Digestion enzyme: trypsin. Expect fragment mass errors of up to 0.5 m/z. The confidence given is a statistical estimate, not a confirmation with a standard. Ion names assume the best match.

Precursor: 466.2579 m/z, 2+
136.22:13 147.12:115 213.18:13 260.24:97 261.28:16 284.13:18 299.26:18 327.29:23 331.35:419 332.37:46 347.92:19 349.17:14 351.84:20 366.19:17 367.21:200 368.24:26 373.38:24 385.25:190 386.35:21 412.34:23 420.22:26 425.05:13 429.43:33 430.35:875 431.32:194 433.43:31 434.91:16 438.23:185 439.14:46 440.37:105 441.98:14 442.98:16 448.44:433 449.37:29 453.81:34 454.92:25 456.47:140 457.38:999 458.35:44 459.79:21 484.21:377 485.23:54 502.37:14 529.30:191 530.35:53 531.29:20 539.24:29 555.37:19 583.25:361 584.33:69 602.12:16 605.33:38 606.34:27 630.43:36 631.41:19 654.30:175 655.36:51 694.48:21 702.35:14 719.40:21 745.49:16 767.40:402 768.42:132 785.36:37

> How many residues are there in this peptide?
9 amino acid residues.

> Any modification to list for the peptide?
No modifications to list.

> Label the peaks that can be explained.
457.38 -> precursor-H2O++ | 430.35 -> y4+ | 331.35 -> y3+ | 767.40 -> b8-H2O+ | 484.21 -> b5-H2O+ | 583.25 -> b6-H2O+ | 431.32 -> y4+ M+1 | 529.30 -> y5+ | 385.25 -> b4-H2O+ | 654.30 -> b7-H2O+ | 768.42 -> b8-H2O+ M+1 | 147.12 -> y1+ | 260.24 -> y2+ | 584.33 -> b6-H2O+ M+1 | 485.23 -> b5-H2O+ M+1 | 530.35 -> y5+ M+1 | 655.36 -> b7-H2O+ M+1 | 785.36 -> b8+ | 630.43 -> y6+ | 373.38 -> y7++ | 412.34 -> y4-H2O+ | 386.35 -> b4-H2O+ M+1 | 631.41 -> y6+ M+1

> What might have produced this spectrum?
EGDTVVAIK
Confidence: high

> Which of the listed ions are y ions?
y1, y2, y3, y4, y5, y6 and y7.

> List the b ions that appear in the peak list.
b8.

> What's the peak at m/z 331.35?
The peak at m/z 331.35 is the ion y3+, which here means the last 3 residues (AIK), charge 1+.

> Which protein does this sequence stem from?
non-specific serine/threonine protein kinase (A0A8W8LQI9), residues 300 to 308 (other genes whose proteins hold it: 1).